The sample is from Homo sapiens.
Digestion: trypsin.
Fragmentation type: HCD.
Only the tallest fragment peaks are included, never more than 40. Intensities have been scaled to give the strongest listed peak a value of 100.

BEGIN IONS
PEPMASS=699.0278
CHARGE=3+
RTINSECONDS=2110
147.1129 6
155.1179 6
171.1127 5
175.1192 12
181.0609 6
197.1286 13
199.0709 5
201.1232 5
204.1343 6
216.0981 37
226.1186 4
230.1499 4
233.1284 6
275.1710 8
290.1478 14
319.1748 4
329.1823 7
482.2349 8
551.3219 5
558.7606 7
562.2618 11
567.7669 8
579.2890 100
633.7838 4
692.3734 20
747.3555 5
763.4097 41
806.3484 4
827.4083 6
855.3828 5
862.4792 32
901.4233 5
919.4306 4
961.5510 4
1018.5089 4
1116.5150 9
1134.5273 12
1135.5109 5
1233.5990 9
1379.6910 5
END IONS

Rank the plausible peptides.
* SQLSATKSDDTVVAIPYGSR, 99%

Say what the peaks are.
579.2890: y5; 763.4097: y7; 216.0981: b2; 862.4792: y8; 692.3734: y6; 290.1478: y5++; 1134.5273: b11; 175.1192: y1; 562.2618: y5-NH3; 1233.5990: b12; 1116.5150: b11-H2O; 482.2349: y4; 567.7669: b11++; 558.7606: b11-H2O++; 329.1823: b3; 201.1232: internal-LS; 171.1127: internal-VA; 1379.6910: y13; 901.4233: b9-NH3; 199.0709: b2-NH3; 230.1499: internal-TK; 319.1748: y3; 961.5510: y9